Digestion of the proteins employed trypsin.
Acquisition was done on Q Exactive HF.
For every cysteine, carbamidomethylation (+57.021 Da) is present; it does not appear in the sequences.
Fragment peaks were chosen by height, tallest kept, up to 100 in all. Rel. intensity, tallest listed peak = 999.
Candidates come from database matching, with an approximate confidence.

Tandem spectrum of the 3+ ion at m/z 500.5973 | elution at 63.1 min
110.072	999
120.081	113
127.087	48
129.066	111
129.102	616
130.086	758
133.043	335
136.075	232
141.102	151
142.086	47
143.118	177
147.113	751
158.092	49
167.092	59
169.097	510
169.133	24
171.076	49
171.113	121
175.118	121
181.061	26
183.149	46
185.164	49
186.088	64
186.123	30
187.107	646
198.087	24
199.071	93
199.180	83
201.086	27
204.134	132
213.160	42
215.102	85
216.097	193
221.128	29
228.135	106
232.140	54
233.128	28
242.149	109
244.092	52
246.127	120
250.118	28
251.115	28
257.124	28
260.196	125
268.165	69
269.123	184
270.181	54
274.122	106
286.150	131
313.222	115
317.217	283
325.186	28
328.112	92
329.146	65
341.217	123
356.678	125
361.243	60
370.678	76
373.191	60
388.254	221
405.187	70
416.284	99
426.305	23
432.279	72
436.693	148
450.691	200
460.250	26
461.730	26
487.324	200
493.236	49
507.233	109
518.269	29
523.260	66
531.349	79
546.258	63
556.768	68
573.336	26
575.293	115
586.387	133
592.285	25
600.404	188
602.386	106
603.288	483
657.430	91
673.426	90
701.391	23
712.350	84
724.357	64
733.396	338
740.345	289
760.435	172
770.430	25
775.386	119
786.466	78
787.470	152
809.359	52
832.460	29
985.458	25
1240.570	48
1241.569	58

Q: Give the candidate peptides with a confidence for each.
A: ERPYGHCLVAGIK
Confidence: near certain, 98%

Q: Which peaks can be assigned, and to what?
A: {"Imm-H": 110.072, "y1-NH3": 130.086, "y1": 147.113, "y1-H2O": 129.102, "b5": 603.288, "Imm-C(cam)": 133.043, "b6": 740.345, "y3": 317.217, "Imm-Y": 136.075, "y4": 388.254, "y5": 487.324, "b7++": 450.691, "y6": 600.404, "b2-NH3": 269.123, "int VA-CO": 143.118, "y7": 760.435, "b2": 286.150, "y2": 260.196, "int LVAG": 341.217, "int VA": 171.113, "int CL-CO": 246.127, "a5": 575.293, "int AG": 129.066, "int AGI": 242.149, "b8++": 507.233, "int VAG": 228.135, "int CL": 274.122, "a6": 712.350, "b6++": 370.678, "b9++": 556.768, "int CLV": 373.191, "int LV-CO": 185.164, "int LV": 213.160, "b10++": 592.285}
Likely co-fragmented peptide: DVNAAVATIK (2+, m/z 501.28): b2 215.102, b3 329.146, y3 361.243, y4 432.279, y5 531.349, y6 602.386, y7 673.426, y8 787.470